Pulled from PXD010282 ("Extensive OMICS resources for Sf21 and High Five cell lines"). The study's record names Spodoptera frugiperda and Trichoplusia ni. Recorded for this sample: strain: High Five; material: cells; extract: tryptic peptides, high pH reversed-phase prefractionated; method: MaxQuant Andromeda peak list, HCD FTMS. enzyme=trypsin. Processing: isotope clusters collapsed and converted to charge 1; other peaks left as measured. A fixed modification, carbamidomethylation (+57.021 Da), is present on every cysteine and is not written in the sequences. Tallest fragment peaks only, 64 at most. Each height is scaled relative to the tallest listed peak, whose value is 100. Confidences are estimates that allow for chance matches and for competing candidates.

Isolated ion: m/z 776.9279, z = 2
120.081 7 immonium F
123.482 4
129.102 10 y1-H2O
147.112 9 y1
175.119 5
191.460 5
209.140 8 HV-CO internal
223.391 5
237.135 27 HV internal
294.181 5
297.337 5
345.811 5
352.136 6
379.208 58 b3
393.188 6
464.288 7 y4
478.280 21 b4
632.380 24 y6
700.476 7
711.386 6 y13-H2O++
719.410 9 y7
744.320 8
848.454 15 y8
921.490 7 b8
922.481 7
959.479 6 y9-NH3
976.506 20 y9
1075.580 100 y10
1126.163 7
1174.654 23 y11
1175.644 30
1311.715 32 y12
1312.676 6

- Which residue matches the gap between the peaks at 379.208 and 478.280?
  The residue mass of valine (V) is 99.068, which matches the gap of 99.072.

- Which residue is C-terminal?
  That is lysine (K).

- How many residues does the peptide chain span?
  Its length is 14 residues.

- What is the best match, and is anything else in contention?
  1. IQHVVQESPAGFLK [99%]

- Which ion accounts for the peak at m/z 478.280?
  Assignment for m/z 478.280: b4, i.e. the first 4 residues (IQHV), charge 1+.

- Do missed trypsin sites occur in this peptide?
  Count: 0.